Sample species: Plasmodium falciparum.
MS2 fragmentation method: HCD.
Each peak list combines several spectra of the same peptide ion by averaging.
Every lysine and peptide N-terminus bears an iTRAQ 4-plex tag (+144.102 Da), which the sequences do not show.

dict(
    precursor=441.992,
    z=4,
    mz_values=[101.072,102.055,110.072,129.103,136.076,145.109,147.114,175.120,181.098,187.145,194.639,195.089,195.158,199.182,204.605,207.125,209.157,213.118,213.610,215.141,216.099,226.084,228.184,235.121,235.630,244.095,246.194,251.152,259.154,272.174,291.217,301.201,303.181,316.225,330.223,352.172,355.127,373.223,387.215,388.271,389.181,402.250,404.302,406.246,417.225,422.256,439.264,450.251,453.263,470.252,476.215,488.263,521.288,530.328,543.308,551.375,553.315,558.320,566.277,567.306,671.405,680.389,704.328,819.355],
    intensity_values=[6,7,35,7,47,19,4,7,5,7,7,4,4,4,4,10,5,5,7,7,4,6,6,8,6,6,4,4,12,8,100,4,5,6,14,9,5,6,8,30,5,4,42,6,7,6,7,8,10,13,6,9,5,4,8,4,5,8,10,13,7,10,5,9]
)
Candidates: {"NQTLQNEILGHTPR": "high, 99%"}
Elemental formula: C72[13C]3H125N24[15N]O24 | Cleavages seen: 8 of 13 | Order not shown by the fragments: L4-I8, G10-H11
Assigned peaks:
| m/z | ion |
|---|---|
| 101.072 | imm Q |
| 102.055 | imm E |
| 110.072 | imm H |
| 145.109 | tag ion |
| 175.120 | y1 |
| 259.154 | b1 |
| 272.174 | y2 |
| 373.223 | y3 |
| 387.215 | b2 |
| 470.252 | b3-H2O |
| 488.263 | b3 |
| 567.306 | y5 |
| 680.389 | y6 |